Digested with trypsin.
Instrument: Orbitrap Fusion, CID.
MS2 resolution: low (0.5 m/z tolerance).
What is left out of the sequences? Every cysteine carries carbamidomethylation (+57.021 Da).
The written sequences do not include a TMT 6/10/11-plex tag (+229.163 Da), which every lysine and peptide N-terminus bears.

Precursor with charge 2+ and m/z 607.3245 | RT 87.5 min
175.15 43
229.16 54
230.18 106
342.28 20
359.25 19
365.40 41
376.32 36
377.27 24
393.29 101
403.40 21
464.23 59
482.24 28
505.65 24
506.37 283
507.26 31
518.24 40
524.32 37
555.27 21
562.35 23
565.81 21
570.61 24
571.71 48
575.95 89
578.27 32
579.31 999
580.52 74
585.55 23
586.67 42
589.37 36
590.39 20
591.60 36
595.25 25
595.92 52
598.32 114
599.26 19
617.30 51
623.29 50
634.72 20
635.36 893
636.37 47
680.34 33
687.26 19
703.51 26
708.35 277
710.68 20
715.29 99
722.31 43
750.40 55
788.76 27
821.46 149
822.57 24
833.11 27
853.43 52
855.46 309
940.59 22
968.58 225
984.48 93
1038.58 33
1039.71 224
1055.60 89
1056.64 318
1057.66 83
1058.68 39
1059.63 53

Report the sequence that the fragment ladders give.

For the precursor at m/z 607.3245 in charge state 2+, the neutral mass is 1212.634 Da.

The y ions, taken from the C-terminus, build up from water plus a proton (19.018):
y1 175.15: +156.13 = R
y3 359.25: +184.10 = a mass that would fit A + L/I, or P + S
y4 506.37: +147.12 = F
y5 635.36: +128.99 = E
y6 750.40: +115.04 = D
y7 821.46: +71.06 = A
From the last y ion to the intact peptide (MH+): 392.18 = Y with the terminal +229.16

b series (read from the N-terminus; start 1.007, a proton):
b1 393.29: +392.28 = Y with the terminal +229.16
b2 464.23: +70.94 = A
b3 579.31: +115.08 = D
b4 708.35: +129.04 = E
b5 855.46: +147.11 = F
b6 968.58: +113.12 = L/I
b7 1039.71: +71.13 = A
Difference between MH+ less water and the last b ion: 155.92 = R

The matched peptide is YADEFLAR, calculated mass 1212.634 Da. The masses do not tell L from I, so that choice is not read from the ladders.

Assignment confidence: near certain
Assigned peaks:
  175.15 y(1)+
  229.16 y(2)-NH3+
  342.28 y(3)-NH3+
  359.25 y(3)+
  365.40 a(1)+
  393.29 b(1)+
  464.23 b(2)+
  506.37 y(4)+
  507.26 y(4)+ isotope
  579.31 b(3)+
  598.32 prec-H2O++
  617.30 y(5)-H2O+
  635.36 y(5)+
  636.37 y(5)+ isotope
  680.34 a(4)+
  708.35 b(4)+
  750.40 y(6)+
  821.46 y(7)+
  822.57 y(7)+ isotope
  855.46 b(5)+
  940.59 a(6)+
  968.58 b(6)+
  1039.71 b(7)+